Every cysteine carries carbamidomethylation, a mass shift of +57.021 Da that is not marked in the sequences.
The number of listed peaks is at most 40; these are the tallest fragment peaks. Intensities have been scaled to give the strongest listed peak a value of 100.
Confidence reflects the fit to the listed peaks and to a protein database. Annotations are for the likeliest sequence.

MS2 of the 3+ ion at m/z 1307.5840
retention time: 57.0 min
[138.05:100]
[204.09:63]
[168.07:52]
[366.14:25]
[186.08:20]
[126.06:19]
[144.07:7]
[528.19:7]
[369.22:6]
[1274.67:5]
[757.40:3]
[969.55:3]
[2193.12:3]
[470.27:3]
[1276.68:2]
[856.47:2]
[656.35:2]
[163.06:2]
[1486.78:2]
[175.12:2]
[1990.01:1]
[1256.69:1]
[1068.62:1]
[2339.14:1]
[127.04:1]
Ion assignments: ox HexNAc fragment 138.05, ox HexNAc fragment 144.07, ox HexNAc-2H2O 168.07, y1 175.12, ox HexNAc-H2O 186.08, ox HexNAc 204.09, ox HexHexNAc 366.14, y3 369.22, y4 470.27, ox Hex2HexNAc 528.19, y5 656.35, y6 757.40, y7 856.47, y8 969.55, y9 1068.62, y11 1256.69, y13 1486.78, Y0 1990.01, Y1 2193.12
Plausible peptides:
* FIN(+1930.69)ETESTVIVTWTPPR (90%)
Mods: an N-glycan of composition HexNAc4Hex6Fuc1 on N3
Formula: C165H262N26O82
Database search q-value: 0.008
From protein: Fibronectin (FN1, Q28377)
Residues: 1005-1021
Protein's organism: Equus caballus
Residues whose order the peaks leave open: F1-E4, T5-E6, S7-T8

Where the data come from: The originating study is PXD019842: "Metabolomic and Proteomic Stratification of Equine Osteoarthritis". The sample material stems from Equus caballus. Proteolysis: trypsin. Acquisition was done on Q Exactive.